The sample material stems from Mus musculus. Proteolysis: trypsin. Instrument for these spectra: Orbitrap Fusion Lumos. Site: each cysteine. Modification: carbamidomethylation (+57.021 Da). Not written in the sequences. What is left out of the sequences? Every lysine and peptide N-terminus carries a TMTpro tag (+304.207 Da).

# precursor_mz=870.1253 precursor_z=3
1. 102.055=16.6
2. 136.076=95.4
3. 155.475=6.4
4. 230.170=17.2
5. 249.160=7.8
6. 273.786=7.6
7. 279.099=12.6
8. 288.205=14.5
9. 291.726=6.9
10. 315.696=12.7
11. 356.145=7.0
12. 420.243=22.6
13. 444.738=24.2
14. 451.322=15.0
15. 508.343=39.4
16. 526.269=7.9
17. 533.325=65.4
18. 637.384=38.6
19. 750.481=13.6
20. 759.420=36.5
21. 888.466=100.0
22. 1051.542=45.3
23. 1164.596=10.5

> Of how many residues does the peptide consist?
A total of 17 residues.

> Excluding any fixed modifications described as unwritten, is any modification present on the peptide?
No.

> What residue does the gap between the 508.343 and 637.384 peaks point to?
A gap of 129.041 fits glutamate (E), residue mass 129.043.

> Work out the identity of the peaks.
y1 +K 451.322 | y2 +G 508.343 | y3 +E 637.384 | y4 +I 750.481 | b1 +D 420.243 | b2 +L 533.325 | b4 +PE 759.420 | b5 +E 888.466 | b6 +Y 1051.542 | b7 +L 1164.596 | int YD 279.099 | int PEE 356.145 | E immonium 102.055 | Y immonium 136.076

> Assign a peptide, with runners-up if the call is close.
DLPEEYLSSIYDEIEGK
How sure: secure

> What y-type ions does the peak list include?
y1, y2, y3 and y4.